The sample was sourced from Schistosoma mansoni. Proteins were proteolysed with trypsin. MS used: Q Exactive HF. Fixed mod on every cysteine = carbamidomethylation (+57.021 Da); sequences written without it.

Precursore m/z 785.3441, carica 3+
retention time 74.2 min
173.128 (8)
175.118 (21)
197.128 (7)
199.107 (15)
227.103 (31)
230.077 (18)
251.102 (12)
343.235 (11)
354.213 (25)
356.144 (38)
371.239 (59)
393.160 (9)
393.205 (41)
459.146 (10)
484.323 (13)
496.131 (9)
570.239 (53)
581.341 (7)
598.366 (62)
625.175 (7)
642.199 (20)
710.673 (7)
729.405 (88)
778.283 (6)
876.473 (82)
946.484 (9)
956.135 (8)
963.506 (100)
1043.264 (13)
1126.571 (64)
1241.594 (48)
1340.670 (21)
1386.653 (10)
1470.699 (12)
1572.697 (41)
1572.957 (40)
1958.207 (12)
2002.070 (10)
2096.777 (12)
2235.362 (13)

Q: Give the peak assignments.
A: 175.118: y1 +R | 371.239: y3 +PV | 484.323: y4 +L | 598.366: y5 +N | 729.405: y6 +M | 876.473: y7 +F | 963.506: y8 +S | 1126.571: y9 +Y | 1241.594: y10 +D | 1340.670: y11 +V | 230.077: b2 +DN | 459.146: b4 +ND | 354.213: y3-NH3 | 581.341: y5-NH3 | 946.484: y8-NH3 | 642.199: b6-NH3 | 197.128: int. PV | 199.107: int. EP-CO | 227.103: int. EP | 251.102: int. YS | 356.144: int. EPE | 393.160: int. FMN | 570.239: int. PEEVD

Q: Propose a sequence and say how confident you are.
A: DNNDAEPEEVDYSFMNLPVR, 0.99

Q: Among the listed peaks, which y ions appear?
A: y1, y3, y4, y5, y6, y7, y8, y9, y10 and y11.

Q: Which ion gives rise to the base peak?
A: The peak at m/z 963.506 is the ion y8, which here means the last 8 residues (SFMNLPVR), charge 1+.